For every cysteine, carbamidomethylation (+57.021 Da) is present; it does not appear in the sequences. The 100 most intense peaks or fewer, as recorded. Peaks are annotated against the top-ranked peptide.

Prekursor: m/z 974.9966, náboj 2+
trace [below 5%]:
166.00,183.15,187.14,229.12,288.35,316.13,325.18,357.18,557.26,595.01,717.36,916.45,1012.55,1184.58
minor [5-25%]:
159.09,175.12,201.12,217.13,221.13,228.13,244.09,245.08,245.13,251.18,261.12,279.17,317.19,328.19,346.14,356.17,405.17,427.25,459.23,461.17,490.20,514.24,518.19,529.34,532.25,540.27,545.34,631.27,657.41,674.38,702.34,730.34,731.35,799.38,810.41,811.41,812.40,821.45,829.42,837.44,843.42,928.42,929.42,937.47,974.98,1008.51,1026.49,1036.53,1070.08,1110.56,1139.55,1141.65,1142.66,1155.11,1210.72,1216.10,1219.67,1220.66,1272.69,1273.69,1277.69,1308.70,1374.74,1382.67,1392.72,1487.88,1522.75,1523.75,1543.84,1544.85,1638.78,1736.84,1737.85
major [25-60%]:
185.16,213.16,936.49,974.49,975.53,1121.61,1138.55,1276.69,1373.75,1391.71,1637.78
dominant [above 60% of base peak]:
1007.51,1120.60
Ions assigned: 1120.60 y10; 1007.51 y9; 1391.71 y13; 1276.69 y12; 213.16 b2; 1121.61 y10 isotope; 1637.78 y15; 936.49 y8; 185.16 a2; 821.45 y7; 1277.69 y12 isotope; 730.34 b7; 1219.67 y11; 427.25 b4; 1008.51 y9 isotope; 1523.75 y14 isotope; 1522.75 y14; 1638.78 y15 isotope; 1392.72 y13 isotope; 175.12 y1; 328.19 internal LVD; 1736.84 y16; 545.34 y5; 811.41 b8-H2O; 674.38 y6; 346.14 internal VDM; 459.23 internal LVDM; 731.35 b7 isotope; 1220.66 y11 isotope; 829.42 b8; 702.34 a7; 1737.85 y16 isotope
Interpretation: VLVDMDGVLADFESGLLR (99%)
Formula: C86H141N21O28S
Calculated monoisotopic mass: 1947.9976 Da
Precursor error: -9.7 ppm
Bonds covered: 13 of 17
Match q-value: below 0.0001
Observed mass: 1947.979 Da
Order not shown by the fragments: V1-L2, S14-L17
Likely also present: TTMAGLTMEELIQLVAAR (2+, m/z 974.51): 317.19 y3; 529.34 y5; 1141.65 y10; 1373.75 y12; 1543.84 y14

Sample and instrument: The sample is from Cricetulus griseus. The sample: strain: CHO-K1 (monoclonal antibody producing); material: cells; medium: SFM-II; treatment: temperature shift to 31 °C. For digestion, trypsin was used. Acquired on Orbitrap Eclipse with HCD.